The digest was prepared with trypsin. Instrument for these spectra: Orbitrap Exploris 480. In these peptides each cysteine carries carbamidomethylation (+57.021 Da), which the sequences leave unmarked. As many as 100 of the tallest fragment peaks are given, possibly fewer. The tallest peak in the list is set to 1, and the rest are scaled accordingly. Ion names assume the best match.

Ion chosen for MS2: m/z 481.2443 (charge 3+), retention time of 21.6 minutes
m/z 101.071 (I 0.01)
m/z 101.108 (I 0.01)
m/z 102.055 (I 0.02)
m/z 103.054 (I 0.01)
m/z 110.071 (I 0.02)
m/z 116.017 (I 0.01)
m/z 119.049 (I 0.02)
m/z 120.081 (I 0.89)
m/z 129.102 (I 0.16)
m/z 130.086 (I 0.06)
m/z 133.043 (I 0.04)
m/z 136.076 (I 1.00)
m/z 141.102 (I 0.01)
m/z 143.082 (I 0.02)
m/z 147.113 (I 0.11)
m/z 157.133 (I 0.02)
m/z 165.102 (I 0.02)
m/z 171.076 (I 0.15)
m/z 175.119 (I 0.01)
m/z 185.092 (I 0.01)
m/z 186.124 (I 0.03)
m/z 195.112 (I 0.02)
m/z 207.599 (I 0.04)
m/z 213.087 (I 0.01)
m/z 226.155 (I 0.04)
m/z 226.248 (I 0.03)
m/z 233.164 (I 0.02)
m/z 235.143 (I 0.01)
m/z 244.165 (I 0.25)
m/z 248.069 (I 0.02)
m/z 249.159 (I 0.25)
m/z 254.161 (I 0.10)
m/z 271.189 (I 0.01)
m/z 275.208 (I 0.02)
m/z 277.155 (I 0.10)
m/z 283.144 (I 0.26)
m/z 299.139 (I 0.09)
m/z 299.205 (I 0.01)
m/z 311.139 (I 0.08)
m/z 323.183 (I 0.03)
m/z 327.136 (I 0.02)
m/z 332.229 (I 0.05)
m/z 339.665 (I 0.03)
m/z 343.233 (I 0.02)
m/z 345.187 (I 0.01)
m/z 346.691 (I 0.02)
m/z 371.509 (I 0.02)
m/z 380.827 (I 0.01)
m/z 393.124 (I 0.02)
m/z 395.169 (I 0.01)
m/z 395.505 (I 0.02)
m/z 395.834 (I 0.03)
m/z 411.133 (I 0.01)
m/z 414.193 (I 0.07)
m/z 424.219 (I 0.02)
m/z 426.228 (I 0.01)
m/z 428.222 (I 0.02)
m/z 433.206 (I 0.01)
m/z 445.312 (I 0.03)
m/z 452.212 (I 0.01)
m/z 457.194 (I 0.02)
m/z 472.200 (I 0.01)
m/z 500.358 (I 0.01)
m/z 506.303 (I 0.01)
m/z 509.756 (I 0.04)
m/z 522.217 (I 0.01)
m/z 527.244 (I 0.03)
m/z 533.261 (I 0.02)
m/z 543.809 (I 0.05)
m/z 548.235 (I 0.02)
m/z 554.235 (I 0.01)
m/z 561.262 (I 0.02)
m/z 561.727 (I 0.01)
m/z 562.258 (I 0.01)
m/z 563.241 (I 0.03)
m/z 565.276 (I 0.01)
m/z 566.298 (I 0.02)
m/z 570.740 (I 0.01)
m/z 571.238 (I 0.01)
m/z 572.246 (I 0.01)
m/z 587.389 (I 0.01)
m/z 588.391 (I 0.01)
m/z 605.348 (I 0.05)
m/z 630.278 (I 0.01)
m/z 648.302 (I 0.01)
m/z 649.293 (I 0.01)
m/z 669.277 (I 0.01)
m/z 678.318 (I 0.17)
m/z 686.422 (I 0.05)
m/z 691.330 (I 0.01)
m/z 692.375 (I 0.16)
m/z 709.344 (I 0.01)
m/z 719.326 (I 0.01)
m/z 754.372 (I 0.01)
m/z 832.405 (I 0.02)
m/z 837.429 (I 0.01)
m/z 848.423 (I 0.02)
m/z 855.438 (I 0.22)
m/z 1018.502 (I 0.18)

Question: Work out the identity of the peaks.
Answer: y1 +K 147.113, y2 +K 275.208, y3 +G 332.229, y4 +L 445.312, y5 +C 605.348, y6 +S 692.375, y6²⁺ 346.691, y7 +Y 855.438, y7²⁺ 428.222, y8 +Y 1018.502, y8²⁺ 509.756, y9²⁺ +I 566.298, b2 +FY 311.139, b3 +I 424.219, b10²⁺ 648.302, y1-H2O 129.102, y1-NH3 130.086, y7-H2O 837.429, a2 283.144, int(GK) 186.124, int(SC) 248.069, int(YI-CO) 249.159, int(YI) 277.155, int(YY-CO) 299.139, int(LGK) 299.205, int(YY) 327.136, int(YSC-H2O) 393.124, int(YSC) 411.133, Imm-K 101.108, Imm-F 120.081, Imm-C(cam) 133.043, Imm-Y 136.076

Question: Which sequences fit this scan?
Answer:
1. FYIYYSCLGKK - 99%

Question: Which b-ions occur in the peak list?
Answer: b2, b3 and b10.

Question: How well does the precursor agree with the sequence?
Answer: theoretical_mz=481.2443; error=-0.1 ppm.

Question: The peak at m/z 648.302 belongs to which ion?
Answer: m/z 648.302 is b10²⁺: the first 10 residues (FYIYYSCLGK), charge 2+.

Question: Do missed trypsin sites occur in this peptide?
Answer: 1 missed: after K10.